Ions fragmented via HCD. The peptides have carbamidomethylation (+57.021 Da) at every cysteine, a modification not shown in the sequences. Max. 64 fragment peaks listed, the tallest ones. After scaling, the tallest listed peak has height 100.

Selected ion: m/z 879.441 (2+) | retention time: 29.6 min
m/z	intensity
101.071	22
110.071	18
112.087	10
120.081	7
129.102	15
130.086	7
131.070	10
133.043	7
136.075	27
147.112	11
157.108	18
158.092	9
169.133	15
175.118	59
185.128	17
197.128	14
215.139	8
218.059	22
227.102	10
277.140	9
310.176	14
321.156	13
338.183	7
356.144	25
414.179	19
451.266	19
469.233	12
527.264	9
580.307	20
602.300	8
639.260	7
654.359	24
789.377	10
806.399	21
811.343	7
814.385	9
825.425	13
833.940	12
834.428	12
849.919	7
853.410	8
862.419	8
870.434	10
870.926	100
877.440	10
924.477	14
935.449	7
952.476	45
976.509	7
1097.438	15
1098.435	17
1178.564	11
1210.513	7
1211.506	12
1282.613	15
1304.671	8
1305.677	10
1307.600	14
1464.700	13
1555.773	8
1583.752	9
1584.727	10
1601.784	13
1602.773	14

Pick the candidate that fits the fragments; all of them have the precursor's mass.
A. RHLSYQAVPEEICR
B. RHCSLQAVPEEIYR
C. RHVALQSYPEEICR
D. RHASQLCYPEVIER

Answer: B
Count of matched b and y ions: 4 for A, 14 for B, 4 for C and 6 for D.

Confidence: near certain, 99%
Ion assignments:
* 175.118 = y1+
* 338.183 = y2+
* 451.266 = y3+
* 580.307 = y4+
* 806.399 = y6+
* 976.509 = y8+
* 1304.671 = y11+
* 1464.700 = y12+
* 1601.784 = y13+
* 853.410 = b7+
* 952.476 = b8+
* 1178.564 = b10+
* 1307.600 = b11+
* 1583.752 = b13+
* 157.108 = y1-H2O+
* 158.092 = y1-NH3+
* 321.156 = y2-NH3+
* 789.377 = y6-NH3+
* 1584.727 = y13-NH3+
* 277.140 = b2-NH3+
* 935.449 = b8-NH3+
* 924.477 = a8+
* 1555.773 = a13+
* 870.434 = precursor-H2O++
* 870.926 = precursor-NH3++
* 169.133 = int. VP-CO
* 197.128 = int. VP
* 227.102 = int. PE
* 356.144 = int. PEE
* 101.071 = immonium Q
* 110.071 = immonium H
* 112.087 = immonium R-NH3
* 133.043 = immonium C(cam)
* 136.075 = immonium Y
* 1305.677 = y11+ iso1